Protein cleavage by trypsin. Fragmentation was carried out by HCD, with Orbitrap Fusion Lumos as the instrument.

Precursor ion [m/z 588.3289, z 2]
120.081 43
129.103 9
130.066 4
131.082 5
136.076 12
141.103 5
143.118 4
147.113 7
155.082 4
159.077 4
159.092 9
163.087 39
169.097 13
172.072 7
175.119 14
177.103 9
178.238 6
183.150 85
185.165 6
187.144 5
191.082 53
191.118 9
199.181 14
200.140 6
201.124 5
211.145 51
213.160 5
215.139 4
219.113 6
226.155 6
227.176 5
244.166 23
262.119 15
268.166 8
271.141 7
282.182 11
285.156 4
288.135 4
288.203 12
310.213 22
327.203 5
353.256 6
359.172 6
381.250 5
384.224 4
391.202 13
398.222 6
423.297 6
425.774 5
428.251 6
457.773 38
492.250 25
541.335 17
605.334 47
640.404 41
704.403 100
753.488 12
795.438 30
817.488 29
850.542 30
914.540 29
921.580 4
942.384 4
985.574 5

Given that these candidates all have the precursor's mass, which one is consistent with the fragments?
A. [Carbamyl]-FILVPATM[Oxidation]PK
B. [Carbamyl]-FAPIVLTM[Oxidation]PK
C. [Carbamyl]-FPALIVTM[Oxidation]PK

Selected: B, [Carbamyl]-FAPIVLTM[Oxidation]PK.

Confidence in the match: 0.90
Peak assignments: {"704.403": "y6", "183.150": "PI-CO internal", "191.082": "b1", "211.145": "PI internal", "605.334": "y5", "120.081": "F immonium", "640.404": "y6-CH4SO", "163.087": "a1", "457.773": "y8^2", "850.542": "y8-CH4SO", "914.540": "y8", "817.488": "y7", "492.250": "y4", "244.166": "y2", "310.213": "PIV internal", "541.335": "y5-CH4SO", "262.119": "b2", "391.202": "y3", "169.097": "AP internal", "753.488": "y7-CH4SO", "282.182": "API internal", "129.103": "y1-H2O", "147.113": "y1", "359.172": "b3", "226.155": "y2-H2O", "185.165": "IV-CO internal", "423.297": "PIVL internal", "428.251": "y4-CH4SO", "213.160": "IV internal", "327.203": "y3-CH4SO", "141.103": "AP-CO internal", "985.574": "y9", "381.250": "APIV internal", "425.774": "y8-CH4SO^2", "187.144": "LT-CO internal", "215.139": "LT internal", "921.580": "y9-CH4SO"}